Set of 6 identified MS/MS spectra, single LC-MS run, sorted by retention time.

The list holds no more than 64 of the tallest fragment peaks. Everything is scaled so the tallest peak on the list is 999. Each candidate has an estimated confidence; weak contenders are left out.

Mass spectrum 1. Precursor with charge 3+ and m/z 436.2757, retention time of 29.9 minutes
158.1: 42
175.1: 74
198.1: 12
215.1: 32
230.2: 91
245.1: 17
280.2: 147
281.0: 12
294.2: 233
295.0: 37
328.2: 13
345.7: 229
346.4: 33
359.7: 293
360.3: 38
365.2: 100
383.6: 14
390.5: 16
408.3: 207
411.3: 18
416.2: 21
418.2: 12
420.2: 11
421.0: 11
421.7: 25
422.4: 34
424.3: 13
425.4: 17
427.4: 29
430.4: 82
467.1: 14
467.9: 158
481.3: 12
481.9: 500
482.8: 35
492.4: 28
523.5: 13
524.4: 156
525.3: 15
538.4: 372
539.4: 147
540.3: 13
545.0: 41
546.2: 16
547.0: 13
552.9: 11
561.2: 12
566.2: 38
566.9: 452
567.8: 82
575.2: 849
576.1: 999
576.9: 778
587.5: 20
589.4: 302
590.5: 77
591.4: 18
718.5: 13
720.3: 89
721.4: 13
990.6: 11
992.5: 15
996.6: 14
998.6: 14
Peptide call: [TMT6plex]-K[TMT6plex]MPFIGR (almost certain)
Modified residues: a TMT 6/10/11-plex tag on the N-terminus and a TMT 6/10/11-plex tag on K1; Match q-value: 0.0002; Protein match: Sphingosine-1-phosphate lyase 1 (Sgpl1, Q8R0X7)
Matched peaks:
158.1	y1-NH3
175.1	y1
215.1	y2-NH3
294.2	b1 2+
359.7	b2 2+
408.3	b3 2+
430.4	precursor-H2O 3+
481.9	b4 2+
492.4	y4
538.4	b5 2+
566.9	b6 2+
589.4	y5
590.5	y5 isotope
720.3	y6
721.4	y6 isotope

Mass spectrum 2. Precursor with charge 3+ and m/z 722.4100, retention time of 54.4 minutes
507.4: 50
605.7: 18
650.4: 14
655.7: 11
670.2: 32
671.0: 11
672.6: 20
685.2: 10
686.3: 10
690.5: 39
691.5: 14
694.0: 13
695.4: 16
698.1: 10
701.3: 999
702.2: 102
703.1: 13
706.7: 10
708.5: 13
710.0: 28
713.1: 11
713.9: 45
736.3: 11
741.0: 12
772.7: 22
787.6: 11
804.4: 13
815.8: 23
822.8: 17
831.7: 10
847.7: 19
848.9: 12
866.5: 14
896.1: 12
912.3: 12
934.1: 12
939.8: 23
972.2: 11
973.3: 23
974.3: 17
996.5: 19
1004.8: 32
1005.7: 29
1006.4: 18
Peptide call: [TMT6plex]-LESPK[TMT6plex]PVESFASM[Oxidation]LR (highly likely)
Modified residues: a TMT 6/10/11-plex tag on the N-terminus, a TMT 6/10/11-plex tag on K5 and oxidation on M13; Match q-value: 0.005; Protein match: Small ribosomal subunit protein bS1m (Mrps28, Q9CY16)
Matched peaks:
507.4	b5 2+
670.2	b8 2+
939.8	b13 2+

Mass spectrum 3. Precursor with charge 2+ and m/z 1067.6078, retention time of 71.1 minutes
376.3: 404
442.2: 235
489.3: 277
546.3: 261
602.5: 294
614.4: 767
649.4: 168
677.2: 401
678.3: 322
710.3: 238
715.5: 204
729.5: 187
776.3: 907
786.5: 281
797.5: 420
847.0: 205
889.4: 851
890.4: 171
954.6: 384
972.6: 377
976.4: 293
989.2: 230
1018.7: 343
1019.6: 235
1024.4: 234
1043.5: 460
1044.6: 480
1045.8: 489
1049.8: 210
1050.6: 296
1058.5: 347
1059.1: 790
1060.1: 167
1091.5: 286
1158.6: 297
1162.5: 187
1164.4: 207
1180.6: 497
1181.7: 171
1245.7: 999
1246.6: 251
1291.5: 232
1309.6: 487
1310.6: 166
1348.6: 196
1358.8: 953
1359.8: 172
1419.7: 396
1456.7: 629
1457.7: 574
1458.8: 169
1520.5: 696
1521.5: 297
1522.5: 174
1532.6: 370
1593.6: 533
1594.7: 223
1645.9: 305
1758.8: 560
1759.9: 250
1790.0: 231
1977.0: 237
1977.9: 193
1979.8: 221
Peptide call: [TMT6plex]-DSNMVLSNSNQLLLK[TMT6plex] (almost certain)
Modified residues: a TMT 6/10/11-plex tag on the N-terminus and a TMT 6/10/11-plex tag on K15; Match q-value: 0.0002; Protein match: Kin of IRRE-like protein 1 (Kirrel1, Q80W68)
Matched peaks:
376.3	y1
489.3	y2
546.3	b3
602.5	y3
649.4	a4
677.2	b4
715.5	y4
729.5	y11 2+
776.3	b5
889.4	b6
890.4	b6 isotope
976.4	b7
1044.6	y7
1058.5	precursor-H2O 2+
1158.6	y8
1245.7	y9
1246.6	y9 isotope
1291.5	b10
1358.8	y10
1359.8	y10 isotope
1419.7	b11
1532.6	b12
1645.9	b13
1758.8	b14
1759.9	b14 isotope
1790.0	y14

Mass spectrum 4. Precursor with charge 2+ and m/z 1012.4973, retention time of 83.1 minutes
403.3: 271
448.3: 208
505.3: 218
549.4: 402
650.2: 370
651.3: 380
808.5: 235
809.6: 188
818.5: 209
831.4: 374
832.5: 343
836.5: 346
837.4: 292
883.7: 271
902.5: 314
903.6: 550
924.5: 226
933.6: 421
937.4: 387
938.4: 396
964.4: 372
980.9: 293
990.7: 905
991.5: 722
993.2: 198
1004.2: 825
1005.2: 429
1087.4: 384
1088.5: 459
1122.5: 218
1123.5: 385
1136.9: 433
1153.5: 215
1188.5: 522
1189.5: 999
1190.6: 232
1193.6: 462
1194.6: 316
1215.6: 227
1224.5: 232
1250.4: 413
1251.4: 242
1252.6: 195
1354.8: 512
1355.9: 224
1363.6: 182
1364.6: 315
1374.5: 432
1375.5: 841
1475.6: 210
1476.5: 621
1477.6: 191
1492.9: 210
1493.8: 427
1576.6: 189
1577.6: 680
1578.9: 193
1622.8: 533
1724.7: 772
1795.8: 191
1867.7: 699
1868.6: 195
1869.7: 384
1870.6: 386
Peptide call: [TMT6plex]-AFTTWTANAGIEEC[Nethylmaleimide]R (almost certain)
Modified residues: a TMT 6/10/11-plex tag on the N-terminus and N-ethylmaleimide on C14; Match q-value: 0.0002
Matched peaks:
403.3	y2
448.3	b2
549.4	b3
650.2	b4
808.5	a5
818.5	b5-H2O
831.4	y6
836.5	b5
902.5	y7
937.4	b6
1087.4	y9
1122.5	b8
1188.5	y10
1193.6	b9
1194.6	b9 isotope
1363.6	b11
1374.5	y11
1475.6	y12
1492.9	b12
1576.6	y13

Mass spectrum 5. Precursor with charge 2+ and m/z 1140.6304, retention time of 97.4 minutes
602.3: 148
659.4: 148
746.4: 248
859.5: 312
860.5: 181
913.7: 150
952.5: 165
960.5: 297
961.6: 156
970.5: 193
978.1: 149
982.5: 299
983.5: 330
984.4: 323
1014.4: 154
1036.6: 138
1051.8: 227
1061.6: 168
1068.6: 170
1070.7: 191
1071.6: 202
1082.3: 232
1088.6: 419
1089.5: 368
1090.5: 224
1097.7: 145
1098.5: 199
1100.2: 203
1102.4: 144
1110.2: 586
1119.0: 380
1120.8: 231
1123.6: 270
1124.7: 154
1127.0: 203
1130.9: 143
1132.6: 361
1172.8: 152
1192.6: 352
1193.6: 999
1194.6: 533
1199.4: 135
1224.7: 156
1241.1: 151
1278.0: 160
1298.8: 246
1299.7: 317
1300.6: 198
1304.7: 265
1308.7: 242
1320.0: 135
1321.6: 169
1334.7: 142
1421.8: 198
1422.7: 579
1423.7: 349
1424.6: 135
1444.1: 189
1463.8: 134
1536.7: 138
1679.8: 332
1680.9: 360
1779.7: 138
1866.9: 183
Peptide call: [TMT6plex]-GESVGSITQPLPSSYLIFR (highly likely)
Modified residues: a TMT 6/10/11-plex tag on the N-terminus; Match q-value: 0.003; Protein match: Oxysterol-binding protein-related protein 5 (Osbpl5, Q9ER64)
Matched peaks:
602.3	b4
659.4	b5
746.4	b6
859.5	b7
860.5	b7 isotope
960.5	b8
961.6	b8 isotope
982.5	y8
1071.6	b9-NH3
1088.6	b9
1089.5	b9 isotope
1132.6	precursor-NH3 2+
1192.6	y10
1298.8	b11
1421.8	y12

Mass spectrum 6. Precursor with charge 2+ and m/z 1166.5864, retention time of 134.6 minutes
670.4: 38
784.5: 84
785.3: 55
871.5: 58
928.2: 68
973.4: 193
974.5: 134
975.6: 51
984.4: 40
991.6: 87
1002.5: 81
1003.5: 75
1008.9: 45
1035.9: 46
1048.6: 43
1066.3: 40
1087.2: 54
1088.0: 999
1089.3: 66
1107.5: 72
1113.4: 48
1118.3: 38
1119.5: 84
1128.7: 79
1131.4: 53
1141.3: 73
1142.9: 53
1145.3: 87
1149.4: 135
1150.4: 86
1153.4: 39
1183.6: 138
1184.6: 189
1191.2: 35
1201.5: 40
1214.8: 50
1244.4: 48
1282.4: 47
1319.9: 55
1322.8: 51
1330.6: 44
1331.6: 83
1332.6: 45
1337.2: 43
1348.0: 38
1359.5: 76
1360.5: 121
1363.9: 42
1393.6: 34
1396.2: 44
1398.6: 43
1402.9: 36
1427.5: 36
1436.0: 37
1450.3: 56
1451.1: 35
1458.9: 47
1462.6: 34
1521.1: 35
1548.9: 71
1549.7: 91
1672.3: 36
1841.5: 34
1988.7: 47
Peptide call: [TMT6plex]-DFYESMFPIPSQFELPR (highly likely)
Modified residues: a TMT 6/10/11-plex tag on the N-terminus; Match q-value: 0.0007; Protein match: N-acetylglucosamine-1-phosphotransferase subunits alpha/beta (Gnptab, Q69ZN6)
Matched peaks:
784.5	b4
785.3	b4 isotope
871.5	b5
973.4	y8
984.4	b6-H2O
1002.5	b6
1131.4	b7-H2O
1149.4	b7
1150.4	b7 isotope
1183.6	y10
1330.6	y11
1331.6	a9
1359.5	b9
1548.9	y13

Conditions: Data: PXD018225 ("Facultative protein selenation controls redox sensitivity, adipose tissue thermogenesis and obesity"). The sample was sourced from Mus musculus. Digestion was done with trypsin. The mass spectrometer used was LTQ Orbitrap Velos, with CID as the fragmentation method. Expect fragment mass errors of up to 0.5 m/z.